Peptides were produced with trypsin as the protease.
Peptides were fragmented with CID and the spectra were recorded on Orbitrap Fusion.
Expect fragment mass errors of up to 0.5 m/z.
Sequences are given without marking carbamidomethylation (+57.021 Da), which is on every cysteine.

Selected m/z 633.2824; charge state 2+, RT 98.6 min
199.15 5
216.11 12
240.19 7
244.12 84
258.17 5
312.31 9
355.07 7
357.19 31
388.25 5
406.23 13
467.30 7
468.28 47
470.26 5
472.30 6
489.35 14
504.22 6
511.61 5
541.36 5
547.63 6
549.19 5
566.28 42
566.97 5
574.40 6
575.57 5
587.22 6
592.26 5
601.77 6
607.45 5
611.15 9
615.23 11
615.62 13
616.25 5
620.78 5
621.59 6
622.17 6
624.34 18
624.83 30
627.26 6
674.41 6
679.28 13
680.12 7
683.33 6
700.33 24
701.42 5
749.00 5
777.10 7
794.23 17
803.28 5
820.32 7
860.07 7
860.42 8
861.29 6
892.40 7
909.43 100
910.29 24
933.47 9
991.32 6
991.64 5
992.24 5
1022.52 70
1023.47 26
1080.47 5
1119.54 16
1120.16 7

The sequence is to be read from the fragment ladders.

Precursor record: m/z 633.2824 | charge 2+ | neutral mass 1264.550 Da.

y series from the C-terminal end, starting value H2O + H+ (19.018):
y ion 406.23: +387.21 = unidentified residues
y ion 566.28: +160.05 = C(+57.02)
y ion 679.28: +113.00 = L/I
y ion 794.23: +114.95 = D
y ion 909.43: +115.20 = D
y ion 1022.52: +113.09 = L/I
Between the last y ion and the whole peptide (MH+): 243.04 = a gap that fits D + K/Q, or E + N, or G + W, or R + S (order open)

Series: b; read from: N-terminus; start: a proton (1.007):
b2 244.12: +243.11 = a gap that fits D + K/Q, or E + N, or G + W, or R + S (order open)
b3 357.19: +113.07 = L/I
b4 472.30: +115.11 = D
b5 587.22: +114.92 = D
b6 700.33: +113.11 = L/I
b7 860.42: +160.09 = C(+57.02)
b8 991.32: +130.90 = M
b9 1119.54: +128.22 = K/Q
Final b -> MH+ less water: 128.01 = K/Q

From these steps alone: (243.11 Da)LDDLCM(K/Q)(K/Q). Read L as L or I.

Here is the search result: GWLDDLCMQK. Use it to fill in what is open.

Gap 243.11 -> GW (243.101)
The peptide's calculated mass is 1264.558 Da.

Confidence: very high
What each peak is:
ion	m/z
a2	216.11
b2	244.12
y2-NH3	258.17
b3	357.19
y3-H2O	388.25
y3	406.23
b4	472.30
y4-NH3	549.19
y4	566.28
b5	587.22
parent-H2O^2	624.34
y5	679.28
y5 M+1	680.12
b6	700.33
b6 M+1	701.42
y6	794.23
b7	860.42
y7-NH3	892.40
y7	909.43
y7 M+1	910.29
b8	991.32
y8	1022.52
y8 M+1	1023.47
b9	1119.54